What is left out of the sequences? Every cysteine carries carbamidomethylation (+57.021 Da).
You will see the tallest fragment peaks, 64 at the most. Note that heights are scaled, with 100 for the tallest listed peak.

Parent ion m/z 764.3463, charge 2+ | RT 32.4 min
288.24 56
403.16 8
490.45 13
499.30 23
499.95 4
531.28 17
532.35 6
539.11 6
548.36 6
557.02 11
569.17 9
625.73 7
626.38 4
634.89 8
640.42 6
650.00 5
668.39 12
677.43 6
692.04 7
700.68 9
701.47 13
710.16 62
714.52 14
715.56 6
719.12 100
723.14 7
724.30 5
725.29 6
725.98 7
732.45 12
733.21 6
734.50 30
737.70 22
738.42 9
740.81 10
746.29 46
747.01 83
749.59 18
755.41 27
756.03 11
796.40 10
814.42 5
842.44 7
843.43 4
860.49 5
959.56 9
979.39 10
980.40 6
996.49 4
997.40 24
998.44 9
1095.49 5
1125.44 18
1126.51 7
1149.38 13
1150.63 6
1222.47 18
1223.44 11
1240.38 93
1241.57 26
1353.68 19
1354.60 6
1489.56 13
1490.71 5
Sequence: VCGVDVQSIEDLR with a calcium ion in place of two protons (+37.947 Da) (unlocalised) (90%)
Peaks accounted for:
288.24,y2
403.16,y3
557.02,y9++
569.17,b5
634.89,y11++
640.42,a6
668.39,b6
714.52,y6-H2O
715.56,y6-H2O isotope
732.45,y6
755.41,parent-H2O++
796.40,b7
842.44,y7-H2O
860.49,y7
959.56,y8
979.39,b9-NH3
980.40,b9-NH3 isotope
996.49,b9
1095.49,y9-NH3
1125.44,b10
1126.51,b10 isotope
1222.47,b11-H2O
1223.44,b11-H2O isotope
1240.38,b11
1241.57,b11 isotope
1353.68,b12
1354.60,b12 isotope

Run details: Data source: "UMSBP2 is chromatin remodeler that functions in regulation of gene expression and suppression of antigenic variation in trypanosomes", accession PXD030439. The sample was prepared from Trypanosoma brucei. Sample conditions: material: cell lysate; treatment: affinity pull-down with TbUMSBP2 bait; extract: high-salt eluate, SDS-PAGE gel band, tryptic digest. Enzyme: trypsin. MS2 spectra: CID, acquired on LTQ Orbitrap. Fragment tolerance: 0.5 m/z.